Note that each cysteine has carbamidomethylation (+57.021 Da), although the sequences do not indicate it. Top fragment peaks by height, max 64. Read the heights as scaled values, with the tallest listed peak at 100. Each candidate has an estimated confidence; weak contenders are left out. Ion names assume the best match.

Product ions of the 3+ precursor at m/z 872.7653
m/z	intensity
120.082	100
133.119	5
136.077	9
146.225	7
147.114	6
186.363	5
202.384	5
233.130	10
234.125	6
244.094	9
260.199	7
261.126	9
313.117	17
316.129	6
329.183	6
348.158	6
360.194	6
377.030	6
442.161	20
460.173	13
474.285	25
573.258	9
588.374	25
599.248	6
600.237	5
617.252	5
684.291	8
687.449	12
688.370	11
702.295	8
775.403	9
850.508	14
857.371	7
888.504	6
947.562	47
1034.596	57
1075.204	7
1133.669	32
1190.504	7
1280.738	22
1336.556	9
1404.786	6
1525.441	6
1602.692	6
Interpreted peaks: 147.114 is y1 | 260.199 is y2 | 588.374 is y5 | 687.449 is y6 | 850.508 is y7 | 947.562 is y8 | 474.285 is y8 2+ | 1034.596 is y9 | 1133.669 is y10 | 1280.738 is y11 | 460.173 is b4 | 573.258 is b5 | 702.295 is b6 | 1336.556 is b12 | 313.117 is b3-H2O | 442.161 is b4-H2O | 684.291 is b6-H2O | 857.371 is b8-NH3 | 233.130 is int(PY-CO) | 244.094 is int(NE) | 261.126 is int(PY) | 316.129 is int(SNN) | 329.183 is int(SQI) | 348.158 is int(SPY) | 360.194 is int(PYV) | 688.370 is int(PYVSQI) | 120.082 is imm F | 136.077 is imm Y
Shortlist:
  ESNEIETASNNFFVSPYVSQILK (secure)
Error: -0.6 ppm
Explained intensity: 84%
Bonds covered: 12 of 22
Precursor neutral mass: 2615.274 Da

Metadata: The digest was prepared with trypsin. Acquisition: HCD on Orbitrap Exploris 480.